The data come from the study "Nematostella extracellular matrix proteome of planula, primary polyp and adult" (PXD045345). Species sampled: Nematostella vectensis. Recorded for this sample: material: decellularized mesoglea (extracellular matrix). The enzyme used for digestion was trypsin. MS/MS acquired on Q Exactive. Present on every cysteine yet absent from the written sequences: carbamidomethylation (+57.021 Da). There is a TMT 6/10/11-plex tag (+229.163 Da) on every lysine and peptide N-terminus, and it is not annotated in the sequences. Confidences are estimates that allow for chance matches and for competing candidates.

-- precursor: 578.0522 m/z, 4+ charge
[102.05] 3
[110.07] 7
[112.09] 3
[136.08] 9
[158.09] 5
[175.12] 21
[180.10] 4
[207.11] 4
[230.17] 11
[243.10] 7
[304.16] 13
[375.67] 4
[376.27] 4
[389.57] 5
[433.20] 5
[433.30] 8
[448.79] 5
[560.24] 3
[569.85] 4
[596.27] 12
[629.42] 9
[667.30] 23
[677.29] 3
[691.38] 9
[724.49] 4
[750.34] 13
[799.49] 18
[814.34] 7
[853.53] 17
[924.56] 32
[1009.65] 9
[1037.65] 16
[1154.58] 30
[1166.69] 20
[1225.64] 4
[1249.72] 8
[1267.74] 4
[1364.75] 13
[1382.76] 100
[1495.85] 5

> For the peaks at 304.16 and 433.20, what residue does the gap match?
The residue matching the gap of 129.04 is glutamate (E), residue mass 129.04.

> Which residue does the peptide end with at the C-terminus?
Arginine, written R.

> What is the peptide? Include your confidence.
1. KHEAIETDIM(ox)AYEER (secure)

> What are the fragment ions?
175.12 → y1
304.16 → y2
433.20 → y3
596.27 → y4
667.30 → y5
814.34 → y6
724.49 → b2
853.53 → b3
924.56 → b4
1037.65 → b5
1166.69 → b6
389.57 → b6^3
1267.74 → b7
1382.76 → b8
1495.85 → b9
158.09 → y1-NH3
750.34 → y6-CH4SO
1249.72 → b7-H2O
1364.75 → b8-H2O
1009.65 → a5
102.05 → imm E
110.07 → imm H
112.09 → imm R-NH3
136.08 → imm Y
230.17 → tag ion

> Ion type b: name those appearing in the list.
b2, b3, b4, b5, b6, b7, b8 and b9.

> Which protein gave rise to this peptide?
Spectrin beta chain (NEMVEDRAFT_v1g165235, A7S1C0), residues 432 to 446.

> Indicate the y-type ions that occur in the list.
y1, y2, y3, y4, y5 and y6.